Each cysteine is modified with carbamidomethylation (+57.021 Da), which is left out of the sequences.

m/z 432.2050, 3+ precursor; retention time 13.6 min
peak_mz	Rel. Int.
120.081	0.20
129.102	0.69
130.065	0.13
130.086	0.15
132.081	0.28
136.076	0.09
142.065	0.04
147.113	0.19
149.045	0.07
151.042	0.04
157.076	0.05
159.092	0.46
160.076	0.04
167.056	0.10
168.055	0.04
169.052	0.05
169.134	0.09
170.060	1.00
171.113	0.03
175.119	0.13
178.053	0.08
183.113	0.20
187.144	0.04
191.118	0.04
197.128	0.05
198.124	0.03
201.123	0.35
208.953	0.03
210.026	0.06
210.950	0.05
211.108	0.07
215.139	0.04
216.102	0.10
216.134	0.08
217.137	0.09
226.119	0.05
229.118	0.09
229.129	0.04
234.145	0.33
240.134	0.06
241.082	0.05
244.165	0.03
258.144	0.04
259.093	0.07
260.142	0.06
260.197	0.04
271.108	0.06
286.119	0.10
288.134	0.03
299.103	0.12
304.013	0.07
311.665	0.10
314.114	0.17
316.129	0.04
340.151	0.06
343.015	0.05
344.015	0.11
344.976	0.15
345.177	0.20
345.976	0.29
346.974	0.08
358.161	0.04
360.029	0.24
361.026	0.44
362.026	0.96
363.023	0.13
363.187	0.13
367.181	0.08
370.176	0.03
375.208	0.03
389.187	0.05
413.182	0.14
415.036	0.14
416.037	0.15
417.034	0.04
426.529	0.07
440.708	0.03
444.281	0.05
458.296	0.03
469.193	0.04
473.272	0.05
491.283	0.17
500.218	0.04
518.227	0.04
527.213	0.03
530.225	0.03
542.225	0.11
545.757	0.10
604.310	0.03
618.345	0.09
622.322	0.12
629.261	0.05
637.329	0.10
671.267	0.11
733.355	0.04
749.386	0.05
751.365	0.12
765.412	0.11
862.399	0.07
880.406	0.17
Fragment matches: y1-H2O at 129.102, y1-NH3 at 130.086, y1 at 147.113, imm. W at 159.092, y2-H2O at 216.134, y2 at 234.145, a2 at 288.134, y5^2 at 311.665, b2 at 316.129, int(EVE-H2O) at 340.151, y3-H2O at 345.177, int(EVE) at 358.161, y3 at 363.187, y6-H2O^2 at 367.181, y9^3 at 370.176, int(EMK) at 389.187, precursor-NH3^3 at 426.529, y7^2 at 440.708, y4-H2O at 473.272, y4 at 491.283, int(EEMK) at 518.227, y9-H2O^2 at 545.757, y5-H2O at 604.310, y5 at 622.322, y6-H2O at 733.355, y6 at 751.365, y7-H2O at 862.399, y7 at 880.406
Possible identities:
  WEVEEMKESK (0.99)
Modifications: none
Chemical formula: C56H87N13O20S
Calculated monoisotopic mass: 1293.5911 Da
Source protein: Calnexin (CANX, P27824)
Location: 104-113
Organism: Homo sapiens
Precursor neutral mass: 1293.593 Da
Order not fixed by the main ion series: none

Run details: Biological source: Homo sapiens. Sample details: material: oocyte (single cell); time: metaphase II; treatment: in vivo maturation. Digestion was done with trypsin. Setup: Q Exactive HF, HCD.